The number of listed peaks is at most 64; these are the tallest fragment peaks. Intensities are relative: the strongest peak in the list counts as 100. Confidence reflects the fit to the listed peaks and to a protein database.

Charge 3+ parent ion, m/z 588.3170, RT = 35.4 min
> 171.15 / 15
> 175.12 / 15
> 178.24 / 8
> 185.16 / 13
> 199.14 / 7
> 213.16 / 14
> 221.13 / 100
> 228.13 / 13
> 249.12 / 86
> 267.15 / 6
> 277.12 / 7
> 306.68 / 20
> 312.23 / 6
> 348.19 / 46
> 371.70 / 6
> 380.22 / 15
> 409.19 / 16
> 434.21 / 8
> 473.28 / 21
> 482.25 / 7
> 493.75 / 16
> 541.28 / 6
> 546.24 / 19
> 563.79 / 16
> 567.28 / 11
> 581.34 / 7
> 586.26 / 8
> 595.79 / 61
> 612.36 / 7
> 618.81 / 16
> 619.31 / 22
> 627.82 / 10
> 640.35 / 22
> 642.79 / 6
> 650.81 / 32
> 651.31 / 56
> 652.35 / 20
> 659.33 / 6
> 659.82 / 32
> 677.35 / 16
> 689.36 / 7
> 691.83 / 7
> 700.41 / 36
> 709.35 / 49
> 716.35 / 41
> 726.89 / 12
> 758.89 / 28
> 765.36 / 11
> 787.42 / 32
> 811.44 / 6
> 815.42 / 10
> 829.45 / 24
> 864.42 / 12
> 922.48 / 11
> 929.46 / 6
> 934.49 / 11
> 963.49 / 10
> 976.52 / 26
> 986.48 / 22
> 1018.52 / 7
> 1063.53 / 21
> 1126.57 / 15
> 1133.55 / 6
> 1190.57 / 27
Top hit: AGQRQVFFELNGQLR
Estimated probability: 99%
Theoretical neutral mass: 1761.9275 Da
Mass error: +1.0 ppm
Backbone bonds with an ion: 7 of 14
Protein match: Pyruvate carboxylase, mitochondrial (PC, P11498)
Assigned peaks:
> 171.15 / 15 = unassigned
> 175.12 / 15 = y1
> 178.24 / 8 = unassigned
> 185.16 / 13 = unassigned
> 199.14 / 7 = unassigned
> 213.16 / 14 = unassigned
> 221.13 / 100 = unassigned
> 228.13 / 13 = unassigned
> 249.12 / 86 = unassigned
> 267.15 / 6 = unassigned
> 277.12 / 7 = unassigned
> 306.68 / 20 = unassigned
> 312.23 / 6 = unassigned
> 348.19 / 46 = unassigned
> 371.70 / 6 = unassigned
> 380.22 / 15 = unassigned
> 409.19 / 16 = unassigned
> 434.21 / 8 = unassigned
> 473.28 / 21 = y4
> 482.25 / 7 = unassigned
> 493.75 / 16 = unassigned
> 541.28 / 6 = b5
> 546.24 / 19 = unassigned
> 563.79 / 16 = unassigned
> 567.28 / 11 = unassigned
> 581.34 / 7 = unassigned
> 586.26 / 8 = unassigned
> 595.79 / 61 = unassigned
> 612.36 / 7 = a6
> 618.81 / 16 = unassigned
> 619.31 / 22 = unassigned
> 627.82 / 10 = unassigned
> 640.35 / 22 = b6
> 642.79 / 6 = unassigned
> 650.81 / 32 = unassigned
> 651.31 / 56 = unassigned
> 652.35 / 20 = unassigned
> 659.33 / 6 = unassigned
> 659.82 / 32 = unassigned
> 677.35 / 16 = unassigned
> 689.36 / 7 = unassigned
> 691.83 / 7 = unassigned
> 700.41 / 36 = y6
> 709.35 / 49 = unassigned
> 716.35 / 41 = unassigned
> 726.89 / 12 = unassigned
> 758.89 / 28 = unassigned
> 765.36 / 11 = unassigned
> 787.42 / 32 = b7
> 811.44 / 6 = y7-H2O
> 815.42 / 10 = unassigned
> 829.45 / 24 = y7
> 864.42 / 12 = unassigned
> 922.48 / 11 = unassigned
> 929.46 / 6 = unassigned
> 934.49 / 11 = b8
> 963.49 / 10 = unassigned
> 976.52 / 26 = y8
> 986.48 / 22 = unassigned
> 1018.52 / 7 = unassigned
> 1063.53 / 21 = b9
> 1126.57 / 15 = unassigned
> 1133.55 / 6 = unassigned
> 1190.57 / 27 = unassigned

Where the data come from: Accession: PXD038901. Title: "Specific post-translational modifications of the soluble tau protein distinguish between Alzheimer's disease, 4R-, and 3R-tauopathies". Sample source (organism): Homo sapiens. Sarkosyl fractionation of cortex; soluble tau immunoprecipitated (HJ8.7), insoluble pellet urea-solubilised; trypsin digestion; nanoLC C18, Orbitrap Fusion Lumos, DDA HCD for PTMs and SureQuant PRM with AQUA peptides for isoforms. The sample: material: post mortem brain cortex. The proteins were cleaved with trypsin. Acquired on Orbitrap Fusion Lumos with HCD.